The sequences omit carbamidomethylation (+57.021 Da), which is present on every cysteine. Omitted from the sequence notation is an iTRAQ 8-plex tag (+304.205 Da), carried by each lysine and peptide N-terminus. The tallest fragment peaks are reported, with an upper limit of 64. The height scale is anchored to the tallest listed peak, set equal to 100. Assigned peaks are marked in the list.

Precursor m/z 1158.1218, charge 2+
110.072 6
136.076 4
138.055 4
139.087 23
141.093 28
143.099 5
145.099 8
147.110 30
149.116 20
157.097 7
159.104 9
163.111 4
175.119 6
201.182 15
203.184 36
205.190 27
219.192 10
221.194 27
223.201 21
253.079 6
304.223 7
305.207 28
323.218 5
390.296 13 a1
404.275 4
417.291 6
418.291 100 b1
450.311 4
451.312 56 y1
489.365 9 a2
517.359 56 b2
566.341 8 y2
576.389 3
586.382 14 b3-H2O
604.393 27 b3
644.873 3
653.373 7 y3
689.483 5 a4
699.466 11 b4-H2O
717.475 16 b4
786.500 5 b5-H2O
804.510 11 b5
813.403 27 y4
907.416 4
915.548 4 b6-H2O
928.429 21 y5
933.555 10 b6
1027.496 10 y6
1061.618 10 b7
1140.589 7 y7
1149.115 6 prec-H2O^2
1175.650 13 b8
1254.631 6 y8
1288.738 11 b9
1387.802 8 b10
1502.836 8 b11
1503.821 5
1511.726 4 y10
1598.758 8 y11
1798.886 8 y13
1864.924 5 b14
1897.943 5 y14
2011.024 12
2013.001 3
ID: LVSLSEQNLVDCSDK (firm)
Modified residues: only the fixed ones | Elemental formula: C84[13C]14H167N25[15N]2O34S | Calculated monoisotopic mass: 2314.2300 Da | Mass error: -0.4 ppm | Explained intensity: 57% | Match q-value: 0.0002 | Precursor neutral mass: 2314.229 Da | Order taken from the database: none

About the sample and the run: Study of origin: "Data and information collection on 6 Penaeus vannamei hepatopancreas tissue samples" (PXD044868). The sample was taken from Penaeus vannamei. Recorded for this sample: material: hepatopancreas; treatment: white spot syndrome virus infection; time: 12 h post infection. Proteins were proteolysed with trypsin. Acquisition was done on Q Exactive HF.